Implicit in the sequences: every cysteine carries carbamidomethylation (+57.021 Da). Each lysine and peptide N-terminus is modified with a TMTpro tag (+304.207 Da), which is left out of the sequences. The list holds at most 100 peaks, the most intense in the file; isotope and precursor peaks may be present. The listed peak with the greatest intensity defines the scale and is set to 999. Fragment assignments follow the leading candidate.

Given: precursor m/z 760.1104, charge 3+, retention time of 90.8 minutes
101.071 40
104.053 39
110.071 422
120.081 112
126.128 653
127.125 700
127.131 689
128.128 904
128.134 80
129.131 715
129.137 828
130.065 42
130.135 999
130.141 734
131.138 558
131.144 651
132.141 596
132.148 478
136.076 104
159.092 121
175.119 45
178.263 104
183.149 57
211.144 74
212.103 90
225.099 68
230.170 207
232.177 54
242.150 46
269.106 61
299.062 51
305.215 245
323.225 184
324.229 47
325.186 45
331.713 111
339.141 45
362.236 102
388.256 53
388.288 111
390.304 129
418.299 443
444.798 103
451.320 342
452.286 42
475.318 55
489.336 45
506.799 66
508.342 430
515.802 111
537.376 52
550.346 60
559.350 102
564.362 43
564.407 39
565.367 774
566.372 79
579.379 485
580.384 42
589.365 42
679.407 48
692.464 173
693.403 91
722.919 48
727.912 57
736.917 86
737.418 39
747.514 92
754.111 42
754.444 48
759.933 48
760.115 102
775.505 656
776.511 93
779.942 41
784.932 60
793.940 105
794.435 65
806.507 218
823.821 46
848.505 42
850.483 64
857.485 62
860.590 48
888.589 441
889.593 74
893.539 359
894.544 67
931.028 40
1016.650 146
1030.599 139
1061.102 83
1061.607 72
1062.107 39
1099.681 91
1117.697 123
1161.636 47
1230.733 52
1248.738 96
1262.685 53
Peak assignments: 101.07 is immonium Q | 104.05 is immonium M | 110.07 is immonium H | 120.08 is immonium F | 126.13 is reporter ion | 127.13 is reporter ion | 127.13 is reporter ion | 128.13 is reporter ion | 128.13 is reporter ion | 129.13 is reporter ion | 129.14 is reporter ion | 130.14 is reporter ion | 130.14 is reporter ion | 131.14 is reporter ion | 131.14 is reporter ion | 132.14 is reporter ion | 132.15 is reporter ion | 183.15 is int(PL-CO) | 211.14 is int(PL) | 225.10 is int(HS) | 242.15 is int(IQ) | 269.11 is int(MH) | 305.22 is intact tag | 324.23 is int(PLI) | 339.14 is int(HSN) | 390.30 is a1 | 418.30 is b1 | 451.32 is y1 | 452.29 is int(PLIQ) | 506.80 is y7-H2O²⁺ | 508.34 is y2 | 515.80 is y7²⁺ | 537.38 is a2 | 565.37 is b2 | 566.37 is b2 iso1 | 579.38 is y3 | 580.38 is y3 iso1 | 692.46 is y4 | 693.40 is b9²⁺ | 727.91 is b10-H2O²⁺ | 736.92 is b10²⁺ | 737.42 is b10²⁺ iso1 | 747.51 is a4 | 754.11 is p-H2O³⁺ | 754.44 is p-H2O³⁺ iso1 | 760.12 is p³⁺ | 775.51 is b4 | 776.51 is b4 iso1 | 784.93 is b11-H2O²⁺ | 793.94 is b11²⁺ | 794.44 is b11²⁺ iso1 | 806.51 is y5 | 850.48 is b12²⁺ | 857.49 is y13²⁺ | 860.59 is a5 | 888.59 is b5 | 889.59 is b5 iso1 | 893.54 is y6 | 894.54 is y6 iso1 | 931.03 is y14²⁺ | 1016.65 is b6 | 1030.60 is y7 | 1099.68 is b7-H2O | 1117.70 is b7 | 1161.64 is y8 | 1230.73 is b8-H2O | 1248.74 is b8 | 1262.69 is y9
Proposed peptides:
#1 LFPLIQTMHSNLAGK (prob. 99%)
Molecular formula: C92[13C]14H174N22[15N]4O26S; Mass error: -3.1 ppm; Bonds covered: 13 of 14; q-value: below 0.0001; Source protein: Polyadenylate-binding protein (Pabpc4, Q6PHQ9); Location: 591-605; Order taken from the database: P3-L4

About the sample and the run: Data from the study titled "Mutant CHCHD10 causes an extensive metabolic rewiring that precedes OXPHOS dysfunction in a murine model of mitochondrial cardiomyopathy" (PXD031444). The origin of the sample is Mus musculus. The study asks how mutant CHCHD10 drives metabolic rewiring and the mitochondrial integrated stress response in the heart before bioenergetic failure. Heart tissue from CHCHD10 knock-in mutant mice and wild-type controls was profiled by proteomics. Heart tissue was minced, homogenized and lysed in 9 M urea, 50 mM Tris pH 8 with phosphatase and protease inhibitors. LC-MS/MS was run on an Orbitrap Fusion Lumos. Experimental condition: material: heart. Protein digestion was performed with trypsin. Fragment spectra were generated by HCD and measured on Orbitrap Fusion Lumos.